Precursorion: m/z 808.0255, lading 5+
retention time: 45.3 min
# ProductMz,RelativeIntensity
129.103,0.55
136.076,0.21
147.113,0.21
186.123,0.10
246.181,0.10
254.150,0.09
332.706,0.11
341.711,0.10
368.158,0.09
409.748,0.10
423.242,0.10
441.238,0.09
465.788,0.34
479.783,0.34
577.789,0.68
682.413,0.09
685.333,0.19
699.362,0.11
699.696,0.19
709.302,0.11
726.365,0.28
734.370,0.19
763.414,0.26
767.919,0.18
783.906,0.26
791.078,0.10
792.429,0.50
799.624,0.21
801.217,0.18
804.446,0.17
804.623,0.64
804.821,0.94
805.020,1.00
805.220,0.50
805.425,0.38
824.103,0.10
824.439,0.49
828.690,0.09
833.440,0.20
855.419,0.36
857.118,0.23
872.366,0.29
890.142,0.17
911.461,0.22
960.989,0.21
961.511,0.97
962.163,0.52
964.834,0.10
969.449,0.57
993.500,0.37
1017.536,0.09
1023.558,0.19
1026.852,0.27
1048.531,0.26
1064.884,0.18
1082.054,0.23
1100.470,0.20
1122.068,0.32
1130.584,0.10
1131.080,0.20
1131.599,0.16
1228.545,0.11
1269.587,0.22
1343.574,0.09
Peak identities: 147.113 is y1 +K; 246.181 is y2 +V; 726.365 is y6; 855.419 is y7 +E; 969.449 is y8 +N; 577.789 is y10 2+ +GK; 1269.587 is y11 +D; 734.370 is y13 2+ +VV; 783.906 is y14 2+ +V; 833.440 is y15 2+ +V; 1026.852 is y27 3+; 441.238 is b3 +RHF; 682.413 is b5 +KL; 341.711 is b5 2+; 423.242 is b6 2+ +Y; 479.783 is b7 2+ +L; 1048.531 is b17 2+; 699.362 is b17 3+; 1122.068 is b18 2+ +F; 791.078 is b19 3+ +K; 824.103 is b20 3+ +V; 857.118 is b21 3+ +V; 890.142 is b22 3+ +V; 961.511 is b24 3+ +VD; 129.103 is y1-H2O; 824.439 is y15-H2O 2+; 332.706 is b5-H2O 2+; 804.623 is parent-NH3 5+; 186.123 is GK internal; 136.076 is Imm-Y; 699.696 is b17 3+ M+1; 804.821 is parent-NH3 5+ M+1; 805.020 is parent-NH3 5+ M+2; 805.220 is parent-NH3 5+ M+3
Call: RHFKLYLTSSTERFSQNFKVVVVDGKNESEYTVK
Est. probability: 99%
Modifications: none | Molecular formula: C182H283N49O55 | Monoisotopic mass: 4035.0854 Da | Bond coverage: 17 of 33 | Stretches of unproven order: R1-F3, K4-L5, T8-N17, G25-K26, S29-T32

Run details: Sample origin: Homo sapiens. enzyme=trypsin. Which fragmentation method? HCD.